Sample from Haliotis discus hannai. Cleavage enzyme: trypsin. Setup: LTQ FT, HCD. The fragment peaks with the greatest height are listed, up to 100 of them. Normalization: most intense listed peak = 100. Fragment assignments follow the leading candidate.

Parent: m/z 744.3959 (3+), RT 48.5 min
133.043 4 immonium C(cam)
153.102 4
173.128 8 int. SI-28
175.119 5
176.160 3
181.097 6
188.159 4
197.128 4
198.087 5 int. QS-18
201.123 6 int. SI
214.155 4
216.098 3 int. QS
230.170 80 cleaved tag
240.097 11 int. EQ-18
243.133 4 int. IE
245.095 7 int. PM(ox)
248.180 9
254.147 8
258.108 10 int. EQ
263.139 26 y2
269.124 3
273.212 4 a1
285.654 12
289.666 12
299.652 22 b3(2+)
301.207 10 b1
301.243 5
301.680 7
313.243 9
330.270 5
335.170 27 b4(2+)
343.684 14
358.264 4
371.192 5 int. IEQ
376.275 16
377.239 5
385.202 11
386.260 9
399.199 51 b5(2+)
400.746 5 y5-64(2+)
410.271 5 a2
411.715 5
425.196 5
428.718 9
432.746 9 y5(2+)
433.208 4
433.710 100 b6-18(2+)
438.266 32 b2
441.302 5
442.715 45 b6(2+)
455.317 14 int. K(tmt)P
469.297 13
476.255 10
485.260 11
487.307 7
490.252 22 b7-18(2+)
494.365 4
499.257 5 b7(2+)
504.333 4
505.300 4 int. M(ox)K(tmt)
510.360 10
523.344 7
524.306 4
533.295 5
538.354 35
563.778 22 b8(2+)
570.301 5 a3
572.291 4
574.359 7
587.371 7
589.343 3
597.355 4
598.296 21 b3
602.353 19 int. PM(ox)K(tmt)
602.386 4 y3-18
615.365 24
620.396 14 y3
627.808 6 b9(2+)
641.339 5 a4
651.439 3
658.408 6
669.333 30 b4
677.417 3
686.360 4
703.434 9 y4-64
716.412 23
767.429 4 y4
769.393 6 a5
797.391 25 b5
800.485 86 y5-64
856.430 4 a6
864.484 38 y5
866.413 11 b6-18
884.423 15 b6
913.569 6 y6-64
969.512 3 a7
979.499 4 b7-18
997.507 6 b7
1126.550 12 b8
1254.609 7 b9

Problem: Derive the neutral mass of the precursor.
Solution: Result 2230.166 Da; calc: (m/z − 1.00728) × 3.

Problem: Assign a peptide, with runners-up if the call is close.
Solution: (tmt)-AHC(cam)AQSIEQLPM(ox)K(tmt)PF
P(correct): 98%

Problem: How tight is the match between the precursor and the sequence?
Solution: The deviation from the calculated m/z of 744.3954 is +0.6 ppm.

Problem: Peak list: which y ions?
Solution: y2, y3, y4 and y5.

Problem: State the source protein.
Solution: Hemocyanin type 1 (A0A7R6RYX0), residues 673 to 687.

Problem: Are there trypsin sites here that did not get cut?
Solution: No missed sites.